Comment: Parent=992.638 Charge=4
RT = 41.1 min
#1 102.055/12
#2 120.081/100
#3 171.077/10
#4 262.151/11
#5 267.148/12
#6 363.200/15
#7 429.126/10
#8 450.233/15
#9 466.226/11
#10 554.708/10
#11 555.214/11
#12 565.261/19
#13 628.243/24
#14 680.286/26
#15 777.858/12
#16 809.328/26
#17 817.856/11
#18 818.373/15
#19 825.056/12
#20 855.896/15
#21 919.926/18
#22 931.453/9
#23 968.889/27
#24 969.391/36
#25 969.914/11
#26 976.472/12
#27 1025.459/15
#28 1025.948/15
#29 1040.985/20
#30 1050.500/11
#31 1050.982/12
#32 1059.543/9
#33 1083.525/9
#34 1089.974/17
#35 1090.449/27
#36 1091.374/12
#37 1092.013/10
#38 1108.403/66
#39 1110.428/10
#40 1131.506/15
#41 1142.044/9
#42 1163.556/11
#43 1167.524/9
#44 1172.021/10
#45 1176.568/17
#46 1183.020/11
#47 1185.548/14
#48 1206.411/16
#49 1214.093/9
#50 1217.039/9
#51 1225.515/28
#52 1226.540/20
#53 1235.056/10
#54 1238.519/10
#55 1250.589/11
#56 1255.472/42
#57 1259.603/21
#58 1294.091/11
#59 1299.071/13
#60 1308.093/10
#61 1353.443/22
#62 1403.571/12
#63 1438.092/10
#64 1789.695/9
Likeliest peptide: RREPGGYDSSSTLM[Oxidation]S[Phospho]SELETTSFFDS[Phospho]DEDDSTSR [unlikely, 25%]; RREPGGYDSSSTLM[Oxidation]SS[Phospho]ELETTSFFDS[Phospho]DEDDSTSR [unlikely, 15%]; RREPGGYDSSST[Phospho]LM[Oxidation]SSELETTSFFDS[Phospho]DEDDSTSR [unlikely, 15%]; RREPGGYDSSS[Phospho]TLM[Oxidation]SSELETTSFFDS[Phospho]DEDDSTSR [unlikely, 10%]
Same sequence; the site is what is uncertain.
Measured neutral mass: 3966.523 Da
Peak labels (top candidate):
#1 102.055/12 (immonium E)
#2 120.081/100 (immonium F)
#3 171.077/10 (?)
#4 262.151/11 (y2)
#5 267.148/12 (?)
#6 363.200/15 (y3)
#7 429.126/10 (?)
#8 450.233/15 (y4)
#9 466.226/11 (b8^2+)
#10 554.708/10 (y10-98^2+)
#11 555.214/11 (y10-98^2+ iso1)
#12 565.261/19 (y5)
#13 628.243/24 (y11-98^2+)
#14 680.286/26 (y6)
#15 777.858/12 (?)
#16 809.328/26 (y7)
#17 817.856/11 (?)
#18 818.373/15 (?)
#19 825.056/12 (?)
#20 855.896/15 (?)
#21 919.926/18 (?)
#22 931.453/9 (b8)
#23 968.889/27 (b17^2+)
#24 969.391/36 (b17^2+ iso1)
#25 969.914/11 (?)
#26 976.472/12 (?)
#27 1025.459/15 (?)
#28 1025.948/15 (?)
#29 1040.985/20 (b19-98^2+)
#30 1050.500/11 (?)
#31 1050.982/12 (?)
#32 1059.543/9 (?)
#33 1083.525/9 (?)
#34 1089.974/17 (b19^2+)
#35 1090.449/27 (?)
#36 1091.374/12 (y9)
#37 1092.013/10 (?)
#38 1108.403/66 (y10-98)
#39 1110.428/10 (?)
#40 1131.506/15 (?)
#41 1142.044/9 (?)
#42 1163.556/11 (?)
#43 1167.524/9 (?)
#44 1172.021/10 (?)
#45 1176.568/17 (?)
#46 1183.020/11 (?)
#47 1185.548/14 (b22-98^2+)
#48 1206.411/16 (?)
#49 1214.093/9 (?)
#50 1217.039/9 (?)
#51 1225.515/28 (b22-18^2+)
#52 1226.540/20 (?)
#53 1235.056/10 (?)
#54 1238.519/10 (?)
#55 1250.589/11 (?)
#56 1255.472/42 (y11-98)
#57 1259.603/21 (?)
#58 1294.091/11 (?)
#59 1299.071/13 (b23-18^2+)
#60 1308.093/10 (?)
#61 1353.443/22 (y11)
#62 1403.571/12 (?)
#63 1438.092/10 (?)
#64 1789.695/9 (b16-18)

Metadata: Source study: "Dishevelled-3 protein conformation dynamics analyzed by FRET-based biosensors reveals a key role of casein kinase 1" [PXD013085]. The sample originates from Homo sapiens. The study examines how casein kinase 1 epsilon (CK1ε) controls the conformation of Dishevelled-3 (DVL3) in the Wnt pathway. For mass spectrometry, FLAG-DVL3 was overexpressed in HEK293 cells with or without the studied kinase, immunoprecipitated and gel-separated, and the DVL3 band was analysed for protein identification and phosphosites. Cleaved with trypsin. Precursor fragmentation: HCD.